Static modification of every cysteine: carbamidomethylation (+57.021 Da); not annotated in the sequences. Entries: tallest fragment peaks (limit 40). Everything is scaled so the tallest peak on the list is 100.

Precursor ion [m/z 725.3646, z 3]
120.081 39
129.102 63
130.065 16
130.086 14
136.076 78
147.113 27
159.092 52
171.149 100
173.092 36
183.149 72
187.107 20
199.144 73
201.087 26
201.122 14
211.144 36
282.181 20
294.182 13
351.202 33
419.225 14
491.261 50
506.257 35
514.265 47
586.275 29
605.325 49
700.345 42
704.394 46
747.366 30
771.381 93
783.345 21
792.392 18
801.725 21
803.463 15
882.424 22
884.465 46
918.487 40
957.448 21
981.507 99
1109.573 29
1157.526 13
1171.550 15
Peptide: AEPLKMDEWGVDVVVSGSQK, probability 0.99
Modified residues: none; Formula: C95H152N24O32S; Calculated monoisotopic mass: 2173.0725 Da; Cleavages seen: 9 of 19; Observed mass: 2173.072 Da; Termini: one end was not made by the enzyme; Residues the ladder does not order: A1-E2, P3-G10, G17-Q19
Fragment assignments:
129.102 y1-H2O
159.092 immonium W
605.325 y6
704.394 y7
918.487 y9
173.092 a2
506.257 y5
147.113 y1
201.087 b2
803.463 y8
419.225 y4
130.086 y1-NH3
1157.526 b10

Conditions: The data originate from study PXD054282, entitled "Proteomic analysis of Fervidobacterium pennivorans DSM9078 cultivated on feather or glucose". Source organism: Fervidobacterium pennivorans DSM 9078. Conditions of this sample: strain: DSM 9078; genome: CP003260. Proteins were subjected to digestion with trypsin. Spectra were acquired on Orbitrap Exploris 480.